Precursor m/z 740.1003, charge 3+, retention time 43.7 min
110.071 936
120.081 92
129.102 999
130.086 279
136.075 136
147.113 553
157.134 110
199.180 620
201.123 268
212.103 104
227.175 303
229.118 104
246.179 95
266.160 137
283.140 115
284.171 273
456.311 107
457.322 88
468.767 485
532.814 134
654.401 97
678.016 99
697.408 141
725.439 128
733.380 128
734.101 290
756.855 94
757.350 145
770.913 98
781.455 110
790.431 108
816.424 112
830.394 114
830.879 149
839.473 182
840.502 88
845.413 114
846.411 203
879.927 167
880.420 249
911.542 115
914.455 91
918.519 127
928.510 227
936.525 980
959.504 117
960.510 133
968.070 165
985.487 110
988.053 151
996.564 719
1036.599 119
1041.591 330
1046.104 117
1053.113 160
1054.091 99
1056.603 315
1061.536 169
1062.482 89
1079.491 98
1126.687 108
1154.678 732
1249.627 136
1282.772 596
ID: ILSTIDRELLKPNASVALHK (99%)
Mods: none; Chemical formula: C99H172N28O29; Monoisotopic mass: 2217.2845 Da; Intensity explained: 70%; Bonds covered: 9 of 19; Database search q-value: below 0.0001
Peak identities: Imm-H = 110.071, y1-H2O = 129.102, y1-NH3 = 130.086, y1 = 147.113, a2 = 199.180, int LS = 201.123, int PN = 212.103, b2 = 227.175, int ID = 229.118, y2-H2O = 266.160, int PNA = 283.140, y2 = 284.171, y9^2+ = 468.767, y10^2+ = 532.814, p-H2O^3+ = 734.101, b7-H2O = 781.455, y8 = 839.473, y9-H2O = 918.519, b8 = 928.510, y9 = 936.525, b18^2+ = 968.070, y18-NH3^2+ = 988.053, y18^2+ = 996.564, b19^2+ = 1036.599, b9 = 1041.591, y19^2+ = 1053.113, a10 = 1126.687, b10 = 1154.678, b11 = 1282.772

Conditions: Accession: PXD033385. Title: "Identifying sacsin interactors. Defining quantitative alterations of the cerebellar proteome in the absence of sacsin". The study's record names Homo sapiens and Mus musculus. Conditions of this sample: strain: C57BL/6; material: cerebellum; genotype: wild type; extract: whole tissue lysate (8 M urea); method: Orbitrap Exploris 480. Enzyme used for proteolysis: trypsin. Fragmentation was carried out by HCD.